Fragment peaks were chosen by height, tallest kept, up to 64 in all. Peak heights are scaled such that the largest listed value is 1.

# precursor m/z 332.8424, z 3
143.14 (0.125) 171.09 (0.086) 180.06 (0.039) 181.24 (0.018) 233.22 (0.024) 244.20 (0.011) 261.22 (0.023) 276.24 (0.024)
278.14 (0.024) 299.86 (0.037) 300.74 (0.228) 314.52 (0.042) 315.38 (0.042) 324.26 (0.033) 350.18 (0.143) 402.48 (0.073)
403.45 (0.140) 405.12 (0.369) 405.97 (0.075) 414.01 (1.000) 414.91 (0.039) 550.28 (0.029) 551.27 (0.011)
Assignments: [(276.24, "y2"), (414.01, "y7++"), (171.09, "b2"), (143.14, "a2"), (405.12, "y7-H2O++ or y7-NH3++")]
Best hit: GLQAHVDKE - likely

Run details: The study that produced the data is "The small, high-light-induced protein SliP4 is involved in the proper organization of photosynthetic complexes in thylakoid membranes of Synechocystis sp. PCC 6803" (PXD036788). The analysed material came from Synechocystis sp. PCC 6803. The protease used was trypsin. Spectra from LTQ Orbitrap Velos. Fragment masses are of low resolution, good to about 0.5 m/z.